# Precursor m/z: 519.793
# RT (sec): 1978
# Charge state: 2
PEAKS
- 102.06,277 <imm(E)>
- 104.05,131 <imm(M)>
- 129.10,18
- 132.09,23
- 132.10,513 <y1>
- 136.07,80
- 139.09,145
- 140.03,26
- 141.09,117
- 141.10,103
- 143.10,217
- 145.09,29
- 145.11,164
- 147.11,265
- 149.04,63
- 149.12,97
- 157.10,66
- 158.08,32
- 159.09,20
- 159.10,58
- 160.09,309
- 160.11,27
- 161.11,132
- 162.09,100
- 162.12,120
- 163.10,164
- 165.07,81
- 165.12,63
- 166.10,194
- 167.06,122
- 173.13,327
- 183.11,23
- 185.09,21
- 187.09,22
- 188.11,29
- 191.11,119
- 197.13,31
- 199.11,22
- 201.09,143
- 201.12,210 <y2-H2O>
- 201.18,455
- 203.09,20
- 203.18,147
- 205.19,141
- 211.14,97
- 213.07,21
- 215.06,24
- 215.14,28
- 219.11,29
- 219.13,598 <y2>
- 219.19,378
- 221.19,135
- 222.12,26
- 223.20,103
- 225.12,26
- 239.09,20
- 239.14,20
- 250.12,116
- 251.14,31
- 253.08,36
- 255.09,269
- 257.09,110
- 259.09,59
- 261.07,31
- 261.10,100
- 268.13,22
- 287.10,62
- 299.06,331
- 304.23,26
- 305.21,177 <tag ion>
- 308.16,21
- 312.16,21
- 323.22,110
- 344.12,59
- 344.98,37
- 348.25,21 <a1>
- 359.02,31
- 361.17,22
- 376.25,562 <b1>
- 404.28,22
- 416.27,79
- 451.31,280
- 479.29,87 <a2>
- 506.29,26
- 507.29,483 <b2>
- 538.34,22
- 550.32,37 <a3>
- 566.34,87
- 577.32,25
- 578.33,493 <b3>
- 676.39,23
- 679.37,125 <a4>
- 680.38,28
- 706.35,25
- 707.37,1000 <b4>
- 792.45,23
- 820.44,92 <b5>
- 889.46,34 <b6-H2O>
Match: [iTRAQ8plex]-AMAELSL
Confidence: almost certain, 99%
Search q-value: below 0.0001; Measured neutral mass: 1037.571 Da; Order not shown by the fragments: none

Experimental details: Source organism: Acanthochromis polyacanthus. Protease used: trypsin. The peptides were measured on Q Exactive HF.